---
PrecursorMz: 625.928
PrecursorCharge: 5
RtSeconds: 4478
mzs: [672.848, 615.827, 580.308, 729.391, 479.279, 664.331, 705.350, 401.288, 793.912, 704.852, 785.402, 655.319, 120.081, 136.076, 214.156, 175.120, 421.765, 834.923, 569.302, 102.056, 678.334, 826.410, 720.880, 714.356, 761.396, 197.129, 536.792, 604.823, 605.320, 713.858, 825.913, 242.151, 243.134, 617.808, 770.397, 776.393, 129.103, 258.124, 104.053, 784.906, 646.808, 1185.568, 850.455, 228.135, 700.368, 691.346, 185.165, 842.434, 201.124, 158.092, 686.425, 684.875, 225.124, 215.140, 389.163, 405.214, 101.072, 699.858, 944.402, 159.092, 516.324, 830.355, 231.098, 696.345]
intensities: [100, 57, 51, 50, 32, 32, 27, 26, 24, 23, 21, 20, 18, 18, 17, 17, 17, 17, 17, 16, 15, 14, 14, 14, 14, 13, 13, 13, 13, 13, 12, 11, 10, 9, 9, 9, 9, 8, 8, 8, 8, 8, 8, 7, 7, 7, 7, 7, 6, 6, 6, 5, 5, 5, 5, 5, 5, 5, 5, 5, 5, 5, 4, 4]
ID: QLYKDKEFGSMVLELNASDDRGIDIIR
Estimated confidence: confident
Modified residues: none
Chemical formula: C136H221N37O45S
Backbone bonds with an ion: 14 of 26
From protein: Replication factor C subunit 5 (RFC5, P40937)
Residues: 76-102
Measured neutral mass: 3124.604 Da
Order taken from the database: Q1-L2, K4-V12, G22-D24
Identified fragments:
175.120 → y1
401.288 → y3
686.425 → y6
421.765 → y7^2
479.279 → y8^2
536.792 → y9^2
580.308 → y10^2
615.827 → y11^2
672.848 → y12^2
729.391 → y13^2
793.912 → y14^2
850.455 → y15^2
242.151 → b2
405.214 → b3
713.858 → b12^2
770.397 → b13^2
834.923 → b14^2
158.092 → y1-NH3
720.880 → y13-NH3^2
784.906 → y14-H2O^2
785.402 → y14-NH3^2
225.124 → b2-NH3
655.319 → b11-H2O^2
704.852 → b12-H2O^2
705.350 → b12-NH3^2
761.396 → b13-H2O^2
825.913 → b14-H2O^2
826.410 → b14-NH3^2
101.072 → a1
214.156 → a2
215.140 → LE-CO internal
228.135 → LN internal
243.134 → LE internal
102.056 → immonium E
104.053 → immonium M
120.081 → immonium F
136.076 → immonium Y
714.356 → b12^2 13C

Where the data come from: Sample organism: Homo sapiens. Experimental condition: extract: whole proteome; method: triplex SILAC (light/medium/heavy), basic reversed-phase fractionation, Q Exactive; silac mix: light DMSO, medium lenalidomide 1 uM, heavy lenalidomide 10 uM; fraction: 12. The protease used was trypsin. The experiment used HCD for fragmentation.